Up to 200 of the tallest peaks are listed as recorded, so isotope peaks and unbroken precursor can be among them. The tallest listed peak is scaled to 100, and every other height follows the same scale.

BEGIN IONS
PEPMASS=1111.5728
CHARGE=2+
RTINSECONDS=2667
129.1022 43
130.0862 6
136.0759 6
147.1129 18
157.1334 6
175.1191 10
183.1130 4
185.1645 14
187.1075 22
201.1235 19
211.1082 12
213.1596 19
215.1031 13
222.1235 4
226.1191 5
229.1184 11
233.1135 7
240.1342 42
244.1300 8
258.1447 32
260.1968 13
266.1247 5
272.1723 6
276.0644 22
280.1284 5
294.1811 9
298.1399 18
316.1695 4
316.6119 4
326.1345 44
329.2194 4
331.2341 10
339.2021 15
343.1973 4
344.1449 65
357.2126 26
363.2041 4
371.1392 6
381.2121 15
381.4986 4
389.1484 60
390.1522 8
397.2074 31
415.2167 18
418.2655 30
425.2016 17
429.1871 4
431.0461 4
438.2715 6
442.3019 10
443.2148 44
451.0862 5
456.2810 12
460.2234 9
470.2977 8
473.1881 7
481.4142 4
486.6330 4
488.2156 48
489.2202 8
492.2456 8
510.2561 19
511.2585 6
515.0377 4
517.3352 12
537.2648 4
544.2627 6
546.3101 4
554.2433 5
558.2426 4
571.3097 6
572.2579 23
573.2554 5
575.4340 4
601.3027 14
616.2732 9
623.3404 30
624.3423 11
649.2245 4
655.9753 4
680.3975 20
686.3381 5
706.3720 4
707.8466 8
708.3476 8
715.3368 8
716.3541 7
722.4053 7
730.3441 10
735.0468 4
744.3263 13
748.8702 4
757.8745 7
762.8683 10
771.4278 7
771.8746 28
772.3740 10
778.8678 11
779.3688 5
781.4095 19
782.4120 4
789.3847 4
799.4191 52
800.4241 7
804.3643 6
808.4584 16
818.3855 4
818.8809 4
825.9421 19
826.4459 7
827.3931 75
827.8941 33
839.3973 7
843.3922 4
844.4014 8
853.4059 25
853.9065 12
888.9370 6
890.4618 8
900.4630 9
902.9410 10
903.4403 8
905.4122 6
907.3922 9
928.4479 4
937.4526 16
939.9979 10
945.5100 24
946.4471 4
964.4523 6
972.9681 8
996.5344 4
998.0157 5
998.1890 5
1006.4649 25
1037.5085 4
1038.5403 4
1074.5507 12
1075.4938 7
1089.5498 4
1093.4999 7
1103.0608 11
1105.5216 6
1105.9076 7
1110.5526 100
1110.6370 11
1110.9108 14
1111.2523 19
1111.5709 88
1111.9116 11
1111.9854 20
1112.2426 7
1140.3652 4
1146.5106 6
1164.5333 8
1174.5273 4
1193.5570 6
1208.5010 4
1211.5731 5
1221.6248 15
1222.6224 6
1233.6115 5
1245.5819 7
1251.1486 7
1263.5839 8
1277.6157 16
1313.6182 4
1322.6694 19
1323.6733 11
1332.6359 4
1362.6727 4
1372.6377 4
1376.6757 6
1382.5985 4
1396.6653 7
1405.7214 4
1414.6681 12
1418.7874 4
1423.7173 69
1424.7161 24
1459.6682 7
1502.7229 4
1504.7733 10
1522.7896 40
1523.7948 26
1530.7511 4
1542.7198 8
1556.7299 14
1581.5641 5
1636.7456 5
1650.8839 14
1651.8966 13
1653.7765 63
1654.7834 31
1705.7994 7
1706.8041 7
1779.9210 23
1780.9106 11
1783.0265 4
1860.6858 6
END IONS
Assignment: EVDVEKVTTFEHQYVSAIK
Est. probability: 99%
Other possibilities: none
Modified residues: none
Monoisotopic mass: 2221.1267 Da
Mass error: +2.0 ppm
Intensity explained: 52%
Protein match: Guanine nucleotide-binding protein subunit alpha-11 (GNA11, P29992)
Taxon: Homo sapiens
Precursor neutral mass: 2221.131 Da
Stretches of unproven order: E1-V2
Ions assigned: 147.1129 y1; 260.1968 y2; 331.2341 y3; 418.2655 y4; 517.3352 y5; 680.3975 y6; 808.4584 y7; 945.5100 y8; 1074.5507 y9; 1221.6248 y10; 1322.6694 y11; 1423.7173 y12; 1522.7896 y13; 1650.8839 y14; 825.9421 y14 2+; 1779.9210 y15; 890.4618 y15 2+; 939.9979 y16 2+; 229.1184 b2; 344.1449 b3; 443.2148 b4; 572.2579 b5; 799.4191 b7; 900.4630 b8; 1277.6157 b11; 1414.6681 b12; 707.8466 b12 2+; 771.8746 b13 2+; 1705.7994 b14; 853.4059 b14 2+; 902.9410 b15 2+; 946.4471 b16 2+; 129.1022 y1-H2O; 130.0862 y1-NH3; 1405.7214 y12-H2O; 1504.7733 y13-H2O; 1038.5403 y18-NH3 2+; 211.1082 b2-H2O; 326.1345 b3-H2O; 425.2016 b4-H2O; 554.2433 b5-H2O; 781.4095 b7-H2O; 1396.6653 b12-H2O; 762.8683 b13-H2O 2+; 844.4014 b14-H2O 2+; 937.4526 b16-H2O 2+; 972.9681 b17-H2O 2+; 201.1235 a2; 415.2167 a4; 544.2627 a5; 771.4278 a7; 1103.0608 parent-NH3 2+; 1111.5709 parent 2+; 187.1075 int VS; 215.1031 int VD; 240.1342 int EK-H2O; 258.1447 int EK; 266.1247 int HQ; 329.2194 int KVT; 339.2021 int VEK-H2O; 357.2126 int VEK; 429.1871 int HQY; 456.2810 int VEKV; 136.0759 Imm-Y; 708.3476 b12 2+ iso1; 772.3740 b13 2+ iso1; 782.4120 b7-H2O iso1; 800.4241 b7 iso1; 826.4459 y14 2+ iso1; 853.9065 b14 2+ iso1; 903.4403 b15 2+ iso1; 1222.6224 y10 iso1; 1323.6733 y11 iso1; 1424.7161 y12 iso1; 1523.7948 y13 iso1; 1651.8966 y14 iso1; 1706.8041 b14 iso1; 1780.9106 y15 iso1

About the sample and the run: This sample is of Homo sapiens origin. Conditions of this sample: clinical group: histologically normal; time: fetal; material: testis; extract: basic reversed-phase peptide fractionation; method: basic reversed-phase fractionation, LTQ Orbitrap Elite; fraction: 01. The protease used was trypsin. The peptide ions were fragmented by HCD.